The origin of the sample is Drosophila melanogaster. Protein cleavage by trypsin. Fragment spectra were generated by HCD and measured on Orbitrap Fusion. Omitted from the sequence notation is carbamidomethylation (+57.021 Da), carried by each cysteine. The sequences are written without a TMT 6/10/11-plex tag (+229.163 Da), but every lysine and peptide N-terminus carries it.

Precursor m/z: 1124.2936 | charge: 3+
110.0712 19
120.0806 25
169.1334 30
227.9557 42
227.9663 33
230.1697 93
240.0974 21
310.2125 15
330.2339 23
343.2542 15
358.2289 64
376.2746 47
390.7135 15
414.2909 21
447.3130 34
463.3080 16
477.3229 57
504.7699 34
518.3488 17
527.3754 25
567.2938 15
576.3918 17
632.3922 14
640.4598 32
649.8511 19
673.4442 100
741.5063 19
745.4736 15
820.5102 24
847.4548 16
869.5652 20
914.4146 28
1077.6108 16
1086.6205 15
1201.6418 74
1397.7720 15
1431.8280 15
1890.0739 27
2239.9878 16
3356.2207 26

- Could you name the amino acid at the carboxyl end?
  Lysine, K.

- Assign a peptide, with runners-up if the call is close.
  IAILTQGCDPVLLIQQDSVQEFPVTK
Probability: 99%

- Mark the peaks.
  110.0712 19 none
120.0806 25 imm. F
169.1334 30 none
227.9557 42 none
227.9663 33 none
230.1697 93 whole tag
240.0974 21 none
310.2125 15 internal PVL
330.2339 23 none
343.2542 15 b1
358.2289 64 none
376.2746 47 y1
390.7135 15 none
414.2909 21 b2
447.3130 34 none
463.3080 16 none
477.3229 57 y2
504.7699 34 none
518.3488 17 none
527.3754 25 b3
567.2938 15 none
576.3918 17 y3
632.3922 14 none
640.4598 32 b4
649.8511 19 none
673.4442 100 y4
741.5063 19 b5
745.4736 15 none
820.5102 24 y5
847.4548 16 none
869.5652 20 b6
914.4146 28 none
1077.6108 16 y7
1086.6205 15 b8
1201.6418 74 b9
1397.7720 15 b11
1431.8280 15 none
1890.0739 27 none
2239.9878 16 none
3356.2207 26 none

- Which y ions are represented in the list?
  y1, y2, y3, y4, y5 and y7.

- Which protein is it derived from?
  Adenosine kinase (Adk2, Q86NZ5), residues 263 to 288.